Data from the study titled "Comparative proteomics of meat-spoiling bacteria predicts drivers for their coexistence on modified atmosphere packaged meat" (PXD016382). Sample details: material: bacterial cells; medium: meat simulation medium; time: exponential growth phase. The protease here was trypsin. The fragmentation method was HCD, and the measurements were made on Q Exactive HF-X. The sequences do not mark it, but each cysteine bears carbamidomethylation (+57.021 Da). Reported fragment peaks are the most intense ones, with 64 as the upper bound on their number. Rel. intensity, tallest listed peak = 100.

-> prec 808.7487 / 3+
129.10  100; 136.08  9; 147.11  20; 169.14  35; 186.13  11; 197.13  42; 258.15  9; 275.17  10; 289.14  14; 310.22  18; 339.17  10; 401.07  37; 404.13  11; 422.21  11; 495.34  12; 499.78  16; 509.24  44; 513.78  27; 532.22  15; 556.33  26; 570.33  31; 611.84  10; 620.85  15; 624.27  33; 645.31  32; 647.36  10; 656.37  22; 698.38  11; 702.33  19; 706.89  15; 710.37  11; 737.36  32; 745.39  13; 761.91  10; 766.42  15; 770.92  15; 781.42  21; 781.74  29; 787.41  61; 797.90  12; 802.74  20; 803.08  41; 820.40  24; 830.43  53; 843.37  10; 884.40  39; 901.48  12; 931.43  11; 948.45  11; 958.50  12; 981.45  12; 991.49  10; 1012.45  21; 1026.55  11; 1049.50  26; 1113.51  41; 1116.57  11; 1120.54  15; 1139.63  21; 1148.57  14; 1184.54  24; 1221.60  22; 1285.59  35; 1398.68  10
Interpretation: KCNELGKPVITATQM[Oxidation]LDSM[Oxidation]QK
Confidence: 99%
PTMs: oxidation on M15 and oxidation on M19
Formula: C100H174N28O35S3
Calculated monoisotopic mass: 2423.1859 Da
Error: +15.8 ppm
Share of listed intensity explained: 82%
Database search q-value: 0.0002
Protein's organism: Carnobacterium maltaromaticum
Neutral mass: 2423.224 Da
Order not fixed by the main ion series: N3-E4, P8-V9
Fragment annotation:
ion	m/z
y1-H2O	129.10
y1	147.11
internal PV-CO	169.14
internal GK	186.13
internal PV	197.13
y2-NH3	258.15
y2	275.17
b2	289.14
internal PVI	310.22
internal CNE	404.13
y3	422.21
y4	509.24
b9 2+	513.78
b4	532.22
b10 2+	570.33
b11-H2O 2+	611.84
b11 2+	620.85
y5	624.27
b5	645.31
b12-H2O 2+	647.36
b12 2+	656.37
b13-NH3 2+	698.38
b6	702.33
b13 2+	706.89
y6	737.36
b14-H2O 2+	761.91
b14 2+	770.92
p-CH4SO 3+	787.41
y14 2+	797.90
p-H2O 3+	802.74
p-NH3 3+	803.08
y7-CH4SO	820.40
b7	830.43
y7	884.40
y8-CH4SO	948.45
b17 2+	958.50
y8	1012.45
b9	1026.55
y9-CH4SO	1049.50
y9	1113.51
y20-CH4SO 2+	1116.57
y10-CH4SO	1120.54
b10	1139.63
y20 2+	1148.57
y10	1184.54
y11-CH4SO	1221.60
y11	1285.59
y12	1398.68